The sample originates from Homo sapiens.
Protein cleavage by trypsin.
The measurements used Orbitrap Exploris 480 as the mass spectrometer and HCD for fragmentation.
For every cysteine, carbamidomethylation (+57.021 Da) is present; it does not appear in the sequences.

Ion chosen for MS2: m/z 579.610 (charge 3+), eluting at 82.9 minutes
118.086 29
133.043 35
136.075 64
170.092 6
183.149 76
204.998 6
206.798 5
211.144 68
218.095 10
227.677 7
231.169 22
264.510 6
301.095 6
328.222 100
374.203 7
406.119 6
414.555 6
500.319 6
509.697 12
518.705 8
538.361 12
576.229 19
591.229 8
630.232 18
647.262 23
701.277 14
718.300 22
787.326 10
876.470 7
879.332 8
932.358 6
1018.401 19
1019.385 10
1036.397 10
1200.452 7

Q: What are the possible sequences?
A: NMCGLAACASYPIPLV
Probability: 99%

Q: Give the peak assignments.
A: 118.086 -> y(1), 133.043 -> imm(C(cam)), 136.075 -> imm(Y), 183.149 -> internal PI-CO, 211.144 -> internal PI, 218.095 -> a(2), 231.169 -> y(2), 328.222 -> y(3), 374.203 -> internal YPI, 406.119 -> b(3), 538.361 -> y(5), 576.229 -> b(5), 630.232 -> b(6)-NH3, 647.262 -> b(6), 701.277 -> b(7)-NH3, 718.300 -> b(7), 1036.397 -> b(10)

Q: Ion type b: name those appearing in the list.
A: b3, b5, b6, b7 and b10.

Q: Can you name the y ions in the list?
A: y1, y2, y3 and y5.